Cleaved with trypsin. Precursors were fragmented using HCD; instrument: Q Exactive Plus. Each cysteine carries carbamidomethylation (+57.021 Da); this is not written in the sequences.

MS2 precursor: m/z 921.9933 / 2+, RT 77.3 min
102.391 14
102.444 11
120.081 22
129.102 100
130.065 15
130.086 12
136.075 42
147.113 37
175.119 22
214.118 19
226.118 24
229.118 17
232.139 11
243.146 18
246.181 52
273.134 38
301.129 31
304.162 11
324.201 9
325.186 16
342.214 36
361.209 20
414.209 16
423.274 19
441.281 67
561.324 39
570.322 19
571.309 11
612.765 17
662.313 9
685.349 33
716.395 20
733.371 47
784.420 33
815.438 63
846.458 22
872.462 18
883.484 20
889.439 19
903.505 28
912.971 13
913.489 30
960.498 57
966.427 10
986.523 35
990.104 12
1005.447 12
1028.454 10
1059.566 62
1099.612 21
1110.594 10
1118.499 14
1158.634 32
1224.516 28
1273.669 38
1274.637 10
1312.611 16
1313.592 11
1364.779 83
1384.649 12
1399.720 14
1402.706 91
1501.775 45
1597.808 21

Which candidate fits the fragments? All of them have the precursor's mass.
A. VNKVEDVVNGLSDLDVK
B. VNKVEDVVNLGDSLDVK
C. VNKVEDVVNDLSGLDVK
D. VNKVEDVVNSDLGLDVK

Choice B, VNKVEDVVNLGDSLDVK.

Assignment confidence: firm
Assigned peaks: 129.10 -> y1-H2O | 130.09 -> y1-NH3 | 147.11 -> y1 | 214.12 -> b2 | 229.12 -> internal-VE | 243.15 -> internal-NK | 246.18 -> y2 | 324.20 -> b3-H2O | 325.19 -> b3-NH3 | 342.21 -> b3 | 361.21 -> y3 | 423.27 -> b4-H2O | 441.28 -> b4 | 561.32 -> y5 | 570.32 -> b5 | 571.31 -> y11-NH3^2+ | 685.35 -> b6 | 733.37 -> y7 | 784.42 -> b7 | 815.44 -> y15^2+ | 846.46 -> y8 | 872.46 -> y16^2+ | 883.48 -> b8 | 913.49 -> prec-NH3^2+ | 960.50 -> y9 | 1059.57 -> y10 | 1158.63 -> y11 | 1273.67 -> y12 | 1402.71 -> y13 | 1501.78 -> y14 | 1597.81 -> b15